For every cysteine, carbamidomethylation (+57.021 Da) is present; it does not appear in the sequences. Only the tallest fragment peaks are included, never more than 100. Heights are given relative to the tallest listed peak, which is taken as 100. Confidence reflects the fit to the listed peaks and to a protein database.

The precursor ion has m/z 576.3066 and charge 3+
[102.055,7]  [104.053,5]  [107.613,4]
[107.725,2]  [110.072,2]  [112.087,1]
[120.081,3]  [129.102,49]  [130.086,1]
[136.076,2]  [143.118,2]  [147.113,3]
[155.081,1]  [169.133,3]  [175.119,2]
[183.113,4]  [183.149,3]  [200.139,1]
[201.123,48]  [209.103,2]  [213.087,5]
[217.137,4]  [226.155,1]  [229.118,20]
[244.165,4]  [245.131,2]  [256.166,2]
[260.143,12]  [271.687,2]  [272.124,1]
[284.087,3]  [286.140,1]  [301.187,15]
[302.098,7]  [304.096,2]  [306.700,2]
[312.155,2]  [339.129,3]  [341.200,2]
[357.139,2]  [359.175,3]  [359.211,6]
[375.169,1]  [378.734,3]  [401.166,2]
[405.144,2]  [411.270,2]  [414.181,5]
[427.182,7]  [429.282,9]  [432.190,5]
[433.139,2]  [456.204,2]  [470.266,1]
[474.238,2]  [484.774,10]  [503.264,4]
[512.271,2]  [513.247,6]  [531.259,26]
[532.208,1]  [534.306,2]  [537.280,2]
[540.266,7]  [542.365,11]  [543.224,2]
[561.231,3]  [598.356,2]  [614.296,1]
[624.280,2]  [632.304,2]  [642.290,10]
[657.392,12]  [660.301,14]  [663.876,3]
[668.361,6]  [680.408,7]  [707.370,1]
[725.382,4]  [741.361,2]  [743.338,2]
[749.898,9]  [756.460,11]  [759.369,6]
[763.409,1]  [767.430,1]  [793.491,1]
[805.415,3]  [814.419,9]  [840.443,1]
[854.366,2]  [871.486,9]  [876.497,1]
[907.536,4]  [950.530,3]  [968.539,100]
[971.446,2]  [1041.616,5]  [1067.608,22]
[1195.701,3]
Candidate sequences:
1) VEGDMKVPDVDIKGPK (prob. 99%)
Mods: none
Molecular formula: C75H127N19O25S
Theoretical neutral mass: 1725.8971 Da
Share of listed intensity explained: 78%
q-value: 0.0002
Fragment assignments: 147.113: y1+, 244.165: y2+, 301.187: y3+, 429.282: y4+, 542.365: y5+, 271.687: y5++, 657.392: y6+, 756.460: y7+, 378.734: y7++, 871.486: y8+, 968.539: y9+, 484.774: y9++, 1067.608: y10+, 534.306: y10++, 1195.701: y11+, 598.356: y11++, 663.876: y12++, 749.898: y14++, 814.419: y15++, 229.118: b2+, 286.140: b3+, 401.166: b4+, 532.208: b5+, 660.301: b6+, 759.369: b7+, 971.446: b9+, 129.102: y1-H2O+, 130.086: y1-NH3+, 226.155: y2-H2O+, 411.270: y4-H2O+, 950.530: y9-H2O+, 805.415: y15-H2O++, 642.290: b6-H2O+, 741.361: b7-H2O+, 201.123: a2+, 632.304: a6+, 155.081: int. GP, 213.087: int. PD, 260.143: int. MK, 284.087: int. EGD-H2O, 302.098: int. EGD, 304.096: int. GDM, 312.155: int. VPD, 359.211: int. MKV, 375.169: int. DMK, 427.182: int. PDVD, 432.190: int. GDMK, 433.139: int. EGDM, 474.238: int. DMKV, 540.266: int. PDVDI, 668.361: int. PDVDIK, 102.055: imm E, 104.053: imm M
Likely also present: LMNLPLHSVK (2+), giving 245.131: b2+, 359.175: b3+, 680.408: y6+, 793.491: y7+, 907.536: y8+

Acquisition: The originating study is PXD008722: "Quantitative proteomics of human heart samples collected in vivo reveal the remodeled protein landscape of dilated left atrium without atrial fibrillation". Species sampled: Homo sapiens. Sample details: material: right atrium biopsy; clinical group: mitral valve regurgitation; fraction: 6. Enzyme used for proteolysis: trypsin. How were the spectra acquired? On Q Exactive, using HCD.